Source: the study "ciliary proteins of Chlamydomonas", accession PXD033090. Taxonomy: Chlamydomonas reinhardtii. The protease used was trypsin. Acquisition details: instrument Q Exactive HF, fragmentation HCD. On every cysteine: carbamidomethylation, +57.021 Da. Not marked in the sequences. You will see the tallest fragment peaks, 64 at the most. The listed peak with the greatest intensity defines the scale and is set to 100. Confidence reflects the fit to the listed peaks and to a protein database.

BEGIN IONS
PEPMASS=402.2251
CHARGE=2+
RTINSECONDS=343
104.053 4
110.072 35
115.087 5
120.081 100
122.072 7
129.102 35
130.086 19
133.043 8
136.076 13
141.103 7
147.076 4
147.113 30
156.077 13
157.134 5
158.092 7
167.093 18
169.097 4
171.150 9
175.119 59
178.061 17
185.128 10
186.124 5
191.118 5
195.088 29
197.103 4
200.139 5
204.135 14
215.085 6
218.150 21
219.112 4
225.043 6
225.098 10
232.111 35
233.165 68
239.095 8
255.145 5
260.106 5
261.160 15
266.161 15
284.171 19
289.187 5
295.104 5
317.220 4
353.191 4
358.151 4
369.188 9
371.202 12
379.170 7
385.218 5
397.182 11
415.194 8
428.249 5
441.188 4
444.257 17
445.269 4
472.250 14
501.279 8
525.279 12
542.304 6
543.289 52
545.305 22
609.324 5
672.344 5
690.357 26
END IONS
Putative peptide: LFATSHK
Assignment confidence: 99%
Other candidates: none
Chemical formula: C37H58N10O10
Mass error: +2.4 ppm
Protein match: MIR domain-containing protein (CHLRE_16g665450v5, A0A2K3CTW4)
Location: 686-692
Taxon: Chlamydomonas reinhardtii
Measured neutral mass: 802.436 Da
Residues whose order the peaks leave open: none
Fragment matches: 110.072 = immonium H, 120.081 = immonium F, 129.102 = y1-H2O, 130.086 = y1-NH3, 147.113 = y1, 191.118 = internal FA-CO, 197.103 = internal SH-CO, 219.112 = internal FA, 225.098 = internal SH, 233.165 = a2, 261.160 = b2, 266.161 = y2-H2O, 284.171 = y2, 353.191 = y3-H2O, 371.202 = y3, 397.182 = internal ATSH, 472.250 = y4, 525.279 = y5-H2O, 543.289 = y5, 672.344 = y6-H2O, 690.357 = y6